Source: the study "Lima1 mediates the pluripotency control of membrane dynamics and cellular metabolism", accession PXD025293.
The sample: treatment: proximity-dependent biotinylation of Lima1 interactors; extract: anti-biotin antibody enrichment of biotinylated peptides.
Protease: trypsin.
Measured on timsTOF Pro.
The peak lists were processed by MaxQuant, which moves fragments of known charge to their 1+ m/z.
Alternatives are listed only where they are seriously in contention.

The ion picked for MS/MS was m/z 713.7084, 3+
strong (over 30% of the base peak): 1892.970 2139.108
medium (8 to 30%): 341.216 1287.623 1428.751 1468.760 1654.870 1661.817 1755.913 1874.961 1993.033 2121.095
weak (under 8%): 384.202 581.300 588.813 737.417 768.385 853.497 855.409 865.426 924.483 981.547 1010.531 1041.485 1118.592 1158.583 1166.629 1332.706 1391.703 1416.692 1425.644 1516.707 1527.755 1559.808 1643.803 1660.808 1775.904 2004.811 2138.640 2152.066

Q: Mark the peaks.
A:
981.547	y(8)
1118.592	y(9) +H
1468.760	y(13)
1654.870	y(15) +SV
1755.913	y(16) +T
1892.970	y(17) +H
384.202	b(3) +FVH
865.426	b(8)
1158.583	b(11) +VGH
1287.623	b(12) +E
1661.817	b(15) +FVQ
1993.033	b(18) +LAF
1874.961	y(17)-H2O
1416.692	b(13)-H2O
1643.803	b(15)-H2O
2139.108	prec
341.216	internal VQL

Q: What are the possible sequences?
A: FVHTSVHGVGHEFVQLAFK
Certainty: confident, 99%

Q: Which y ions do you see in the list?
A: y8, y9, y13, y15, y16 and y17.

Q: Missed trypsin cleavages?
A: No missed cleavages.

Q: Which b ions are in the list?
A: b3, b8, b11, b12, b15 and b18.